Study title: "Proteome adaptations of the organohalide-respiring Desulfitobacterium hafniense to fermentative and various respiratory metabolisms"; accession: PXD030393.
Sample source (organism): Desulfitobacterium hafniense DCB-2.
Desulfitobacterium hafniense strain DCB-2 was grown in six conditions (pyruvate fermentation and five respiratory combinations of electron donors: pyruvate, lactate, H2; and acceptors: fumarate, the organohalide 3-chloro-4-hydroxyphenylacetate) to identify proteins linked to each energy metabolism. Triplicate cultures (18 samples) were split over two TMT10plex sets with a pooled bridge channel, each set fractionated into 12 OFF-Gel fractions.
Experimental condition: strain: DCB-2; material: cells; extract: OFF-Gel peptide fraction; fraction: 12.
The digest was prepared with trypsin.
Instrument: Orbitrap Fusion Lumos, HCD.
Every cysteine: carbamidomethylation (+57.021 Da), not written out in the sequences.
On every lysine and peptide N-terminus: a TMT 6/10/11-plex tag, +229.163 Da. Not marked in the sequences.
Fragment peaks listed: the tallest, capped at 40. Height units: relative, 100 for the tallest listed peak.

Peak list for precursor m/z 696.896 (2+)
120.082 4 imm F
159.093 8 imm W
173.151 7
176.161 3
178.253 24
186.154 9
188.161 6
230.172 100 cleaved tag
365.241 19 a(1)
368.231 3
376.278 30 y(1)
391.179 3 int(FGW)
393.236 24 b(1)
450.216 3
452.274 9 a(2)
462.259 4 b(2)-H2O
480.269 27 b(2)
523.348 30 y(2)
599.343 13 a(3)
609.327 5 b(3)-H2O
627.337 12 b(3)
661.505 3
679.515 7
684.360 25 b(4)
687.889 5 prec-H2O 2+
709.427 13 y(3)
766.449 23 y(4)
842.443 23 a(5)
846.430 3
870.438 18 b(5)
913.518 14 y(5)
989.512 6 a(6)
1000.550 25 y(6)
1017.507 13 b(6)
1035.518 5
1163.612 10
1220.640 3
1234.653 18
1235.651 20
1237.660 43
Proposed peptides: {"YSFGWFK": "99%"}
PTMs: only the fixed ones
Chemical formula: C65[13C]8H99N11[15N]2O14
Calculated mass: 1391.7644 Da
Intensity explained: 73%
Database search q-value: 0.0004
Protein match: Superfamily I DNA/RNA helicase (Dhaf_0634, B8FV53)
Position in protein: 974-980
Measured neutral mass: 1391.777 Da
Residues whose order the peaks leave open: none